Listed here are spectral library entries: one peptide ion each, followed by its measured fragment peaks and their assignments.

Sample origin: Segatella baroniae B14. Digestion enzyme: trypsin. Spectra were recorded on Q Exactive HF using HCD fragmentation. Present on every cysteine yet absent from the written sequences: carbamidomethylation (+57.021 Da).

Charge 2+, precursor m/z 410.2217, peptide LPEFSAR
mass: 70.066 RelativeIntensity: 100 id: Imm-P
mass: 353.680 RelativeIntensity: 96 id: y6++
mass: 86.097 RelativeIntensity: 79 id: Imm-L/I
mass: 480.257 RelativeIntensity: 58 id: y4
mass: 609.300 RelativeIntensity: 45 id: y5
mass: 227.103 RelativeIntensity: 27 id: internal-PE
mass: 120.081 RelativeIntensity: 26 id: Imm-F
mass: 199.108 RelativeIntensity: 25 id: internal-PE-CO
mass: 706.353 RelativeIntensity: 19 id: y6
mass: 333.189 RelativeIntensity: 12 id: y3
mass: 183.149 RelativeIntensity: 12 id: a2
mass: 175.119 RelativeIntensity: 12 id: y1
mass: 147.113 RelativeIntensity: 8
mass: 129.102 RelativeIntensity: 8
mass: 84.081 RelativeIntensity: 7
mass: 407.229 RelativeIntensity: 7
mass: 344.674 RelativeIntensity: 6 id: y6-H2O++
mass: 211.144 RelativeIntensity: 6 id: b2
mass: 72.081 RelativeIntensity: 6
mass: 136.076 RelativeIntensity: 5
mass: 217.137 RelativeIntensity: 4
mass: 130.087 RelativeIntensity: 4
mass: 591.283 RelativeIntensity: 4
mass: 228.134 RelativeIntensity: 4
mass: 201.124 RelativeIntensity: 3
mass: 246.157 RelativeIntensity: 3 id: y2
mass: 104.053 RelativeIntensity: 3
mass: 158.092 RelativeIntensity: 3 id: y1-NH3
mass: 183.113 RelativeIntensity: 3
mass: 310.177 RelativeIntensity: 2
mass: 478.266 RelativeIntensity: 2
mass: 84.045 RelativeIntensity: 2 id: Imm-E-H2O
mass: 102.056 RelativeIntensity: 2 id: Imm-E
mass: 374.172 RelativeIntensity: 2 id: internal-PEF
mass: 98.061 RelativeIntensity: 2
mass: 110.072 RelativeIntensity: 2
mass: 187.108 RelativeIntensity: 2
mass: 316.161 RelativeIntensity: 2 id: y3-NH3
mass: 126.055 RelativeIntensity: 2
mass: 172.116 RelativeIntensity: 2
P(correct): 99%

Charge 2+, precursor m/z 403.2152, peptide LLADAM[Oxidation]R
mass: 86.097 RelativeIntensity: 100 id: Imm-L/I
mass: 199.181 RelativeIntensity: 46 id: a2
mass: 515.257 RelativeIntensity: 33 id: y5-CH4SO
mass: 175.119 RelativeIntensity: 27 id: y1
mass: 280.034 RelativeIntensity: 20
mass: 72.081 RelativeIntensity: 20
mass: 579.256 RelativeIntensity: 18 id: y5
mass: 70.066 RelativeIntensity: 17
mass: 147.113 RelativeIntensity: 15
mass: 84.081 RelativeIntensity: 14
mass: 129.102 RelativeIntensity: 12
mass: 227.175 RelativeIntensity: 11 id: b2
mass: 329.193 RelativeIntensity: 10 id: y3-CH4SO
mass: 130.086 RelativeIntensity: 10
mass: 260.197 RelativeIntensity: 10
mass: 281.033 RelativeIntensity: 8
mass: 393.191 RelativeIntensity: 8 id: y3
mass: 371.229 RelativeIntensity: 7
mass: 87.056 RelativeIntensity: 6
mass: 229.118 RelativeIntensity: 6
mass: 282.030 RelativeIntensity: 6
mass: 628.342 RelativeIntensity: 6 id: y6-CH4SO
mass: 444.221 RelativeIntensity: 5 id: y4-CH4SO
mass: 253.568 RelativeIntensity: 5
mass: 508.218 RelativeIntensity: 5 id: y4
mass: 252.109 RelativeIntensity: 4
mass: 235.083 RelativeIntensity: 4
mass: 110.072 RelativeIntensity: 4
mass: 102.055 RelativeIntensity: 4
mass: 692.342 RelativeIntensity: 4 id: y6
mass: 199.109 RelativeIntensity: 3
mass: 201.123 RelativeIntensity: 3
mass: 157.134 RelativeIntensity: 3
mass: 84.045 RelativeIntensity: 3
mass: 227.103 RelativeIntensity: 3
mass: 386.204 RelativeIntensity: 2
mass: 215.139 RelativeIntensity: 2
mass: 389.239 RelativeIntensity: 2
mass: 245.054 RelativeIntensity: 2
mass: 368.194 RelativeIntensity: 2
P(correct): 99%

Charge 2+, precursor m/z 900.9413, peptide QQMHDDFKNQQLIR
mass: 892.433 RelativeIntensity: 100 id: parent-NH3++
mass: 891.938 RelativeIntensity: 51 id: parent-H2O++
mass: 1276.663 RelativeIntensity: 20 id: y10
mass: 1161.637 RelativeIntensity: 17 id: y9
mass: 1046.611 RelativeIntensity: 17 id: y8
mass: 883.427 RelativeIntensity: 16
mass: 707.365 RelativeIntensity: 14 id: y11++
mass: 1413.720 RelativeIntensity: 13 id: y11
mass: 771.447 RelativeIntensity: 12 id: y6
mass: 772.885 RelativeIntensity: 11 id: y12++
mass: 738.251 RelativeIntensity: 9 id: b6-NH3
mass: 1544.764 RelativeIntensity: 9 id: y12
mass: 623.225 RelativeIntensity: 7 id: b5-NH3
mass: 175.119 RelativeIntensity: 7 id: y1
mass: 239.114 RelativeIntensity: 5 id: b2-H2O
mass: 480.203 RelativeIntensity: 5
mass: 737.265 RelativeIntensity: 5 id: b6-H2O
mass: 622.240 RelativeIntensity: 5 id: b5-H2O
mass: 508.197 RelativeIntensity: 4 id: b4-NH3
mass: 257.124 RelativeIntensity: 4 id: b2
mass: 657.404 RelativeIntensity: 4 id: y5
mass: 370.154 RelativeIntensity: 4 id: b3-H2O
mass: 828.407 RelativeIntensity: 3 id: y13-NH3++
mass: 882.932 RelativeIntensity: 3
mass: 529.344 RelativeIntensity: 3 id: y4
mass: 1013.420 RelativeIntensity: 3 id: b8-NH3
mass: 240.097 RelativeIntensity: 3 id: b2-NH3
mass: 401.286 RelativeIntensity: 3 id: y3
mass: 885.314 RelativeIntensity: 3 id: b7-NH3
mass: 388.165 RelativeIntensity: 3 id: b3
mass: 507.214 RelativeIntensity: 3 id: b4-H2O
mass: 1609.741 RelativeIntensity: 2 id: b13-NH3
mass: 288.203 RelativeIntensity: 2 id: y2
mass: 874.915 RelativeIntensity: 2
mass: 1259.640 RelativeIntensity: 2 id: y10-NH3
mass: 129.067 RelativeIntensity: 2
mass: 836.910 RelativeIntensity: 2 id: y13++
mass: 253.092 RelativeIntensity: 2 id: internal-HD
mass: 1258.653 RelativeIntensity: 2 id: y10-H2O
mass: 785.454 RelativeIntensity: 2
P(correct): 99%

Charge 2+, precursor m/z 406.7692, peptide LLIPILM
mass: 86.097 RelativeIntensity: 100 id: Imm-L/I
mass: 150.059 RelativeIntensity: 65 id: y1
mass: 324.228 RelativeIntensity: 39 id: internal-LIP
mass: 211.144 RelativeIntensity: 38 id: internal-IP
mass: 227.176 RelativeIntensity: 37 id: b2
mass: 183.149 RelativeIntensity: 32 id: internal-IP-CO
mass: 437.313 RelativeIntensity: 30 id: b4
mass: 104.053 RelativeIntensity: 27 id: Imm-M
mass: 133.032 RelativeIntensity: 26
mass: 199.181 RelativeIntensity: 16 id: a2
mass: 70.066 RelativeIntensity: 12 id: Imm-P
mass: 340.260 RelativeIntensity: 11 id: b3
mass: 263.143 RelativeIntensity: 10 id: y2
mass: 409.319 RelativeIntensity: 10 id: a4
mass: 295.238 RelativeIntensity: 8
mass: 261.705 RelativeIntensity: 4
mass: 550.396 RelativeIntensity: 4 id: b5
mass: 522.403 RelativeIntensity: 3 id: a5
mass: 296.235 RelativeIntensity: 3
mass: 102.056 RelativeIntensity: 3
mass: 352.225 RelativeIntensity: 3
mass: 473.281 RelativeIntensity: 2 id: y4
mass: 61.011 RelativeIntensity: 2
mass: 219.147 RelativeIntensity: 2
mass: 238.141 RelativeIntensity: 2
mass: 301.202 RelativeIntensity: 2
mass: 205.162 RelativeIntensity: 2
mass: 227.202 RelativeIntensity: 1
mass: 69.070 RelativeIntensity: 1
mass: 267.244 RelativeIntensity: 1
mass: 322.249 RelativeIntensity: 1 id: b3-H2O
mass: 150.079 RelativeIntensity: 1
mass: 211.168 RelativeIntensity: 1
mass: 81.055 RelativeIntensity: 1
P(correct): 95%

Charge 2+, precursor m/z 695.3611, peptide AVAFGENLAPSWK
mass: 517.276 RelativeIntensity: 100 id: y4
mass: 171.113 RelativeIntensity: 53 id: b2
mass: 143.118 RelativeIntensity: 47 id: a2
mass: 1001.504 RelativeIntensity: 45 id: y9
mass: 242.150 RelativeIntensity: 32 id: b3
mass: 588.314 RelativeIntensity: 32 id: y5
mass: 120.081 RelativeIntensity: 29 id: Imm-F
mass: 191.118 RelativeIntensity: 20 id: internal-AF-CO
mass: 136.076 RelativeIntensity: 20
mass: 1219.611 RelativeIntensity: 18 id: y11
mass: 1148.574 RelativeIntensity: 17 id: y10
mass: 815.442 RelativeIntensity: 16 id: y7
mass: 333.192 RelativeIntensity: 13 id: y2
mass: 701.397 RelativeIntensity: 10 id: y6
mass: 944.482 RelativeIntensity: 8 id: y8
mass: 129.102 RelativeIntensity: 8 id: y1-H2O
mass: 420.225 RelativeIntensity: 8 id: y3
mass: 147.113 RelativeIntensity: 7 id: y1
mass: 499.266 RelativeIntensity: 7 id: y4-H2O
mass: 219.113 RelativeIntensity: 7 id: internal-AF
mass: 159.091 RelativeIntensity: 7 id: Imm-W
mass: 808.420 RelativeIntensity: 6
mass: 272.171 RelativeIntensity: 5
mass: 276.134 RelativeIntensity: 5 id: internal-AFG
mass: 1111.515 RelativeIntensity: 5
mass: 130.086 RelativeIntensity: 5 id: y1-NH3
mass: 891.428 RelativeIntensity: 5
mass: 632.301 RelativeIntensity: 5
mass: 353.158 RelativeIntensity: 5 id: internal-PSW-H2O
mass: 686.315 RelativeIntensity: 4
mass: 197.128 RelativeIntensity: 4
mass: 205.097 RelativeIntensity: 4 id: internal-FG
mass: 301.114 RelativeIntensity: 4 id: internal-GEN
mass: 371.171 RelativeIntensity: 4 id: internal-PSW
mass: 435.235 RelativeIntensity: 4
mass: 860.355 RelativeIntensity: 4
mass: 707.376 RelativeIntensity: 4
mass: 175.119 RelativeIntensity: 4
mass: 615.279 RelativeIntensity: 4
mass: 776.408 RelativeIntensity: 4
P(correct): 99%